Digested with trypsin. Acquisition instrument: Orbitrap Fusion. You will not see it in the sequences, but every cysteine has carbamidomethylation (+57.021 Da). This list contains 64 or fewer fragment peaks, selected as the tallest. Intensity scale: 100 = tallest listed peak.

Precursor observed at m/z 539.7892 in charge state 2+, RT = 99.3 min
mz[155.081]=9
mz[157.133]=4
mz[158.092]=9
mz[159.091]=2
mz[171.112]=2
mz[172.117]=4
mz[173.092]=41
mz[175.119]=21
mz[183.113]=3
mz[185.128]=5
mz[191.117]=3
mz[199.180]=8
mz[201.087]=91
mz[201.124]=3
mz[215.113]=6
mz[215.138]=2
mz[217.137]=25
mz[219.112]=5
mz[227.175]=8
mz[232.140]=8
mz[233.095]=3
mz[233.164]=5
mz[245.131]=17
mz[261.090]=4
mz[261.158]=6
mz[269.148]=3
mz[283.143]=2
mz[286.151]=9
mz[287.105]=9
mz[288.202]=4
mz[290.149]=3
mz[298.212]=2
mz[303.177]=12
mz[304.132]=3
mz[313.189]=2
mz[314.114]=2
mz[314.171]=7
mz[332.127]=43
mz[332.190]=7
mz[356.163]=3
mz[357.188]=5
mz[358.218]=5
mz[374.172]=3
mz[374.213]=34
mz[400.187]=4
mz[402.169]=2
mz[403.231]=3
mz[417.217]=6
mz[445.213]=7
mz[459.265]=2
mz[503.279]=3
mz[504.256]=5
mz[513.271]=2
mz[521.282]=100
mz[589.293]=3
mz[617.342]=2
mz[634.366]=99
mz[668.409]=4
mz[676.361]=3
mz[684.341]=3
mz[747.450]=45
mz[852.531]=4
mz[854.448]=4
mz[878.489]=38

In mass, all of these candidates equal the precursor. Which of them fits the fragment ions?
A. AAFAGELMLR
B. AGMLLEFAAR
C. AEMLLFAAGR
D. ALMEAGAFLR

Choose C, AEMLLFAAGR. The b and y ions that match come to 3 for A, 1 for B, 11 for C and 5 for D.

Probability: 99%
Peak assignments: 175.119 is y_1; 232.140 is y_2; 303.177 is y_3; 374.213 is y_4; 521.282 is y_5; 634.366 is y_6; 747.450 is y_7; 878.489 is y_8; 201.087 is b_2; 332.127 is b_3; 445.213 is b_4; 158.092 is y_1-NH3; 215.113 is y_2-NH3; 286.151 is y_3-NH3; 357.188 is y_4-NH3; 504.256 is y_5-NH3; 617.342 is y_6-NH3; 314.114 is b_3-H2O; 173.092 is a_2; 304.132 is a_3; 417.217 is a_4; 191.117 is internal FA-CO; 199.180 is internal LL-CO; 217.137 is internal ML-CO; 219.112 is internal FA; 227.175 is internal LL; 233.095 is internal EM-CO; 233.164 is internal LF-CO; 245.131 is internal ML; 261.090 is internal EM; 261.158 is internal LF; 290.149 is internal FAA; 356.163 is internal EML-H2O; 358.218 is internal MLL; 374.172 is internal EML; 403.231 is internal LFAA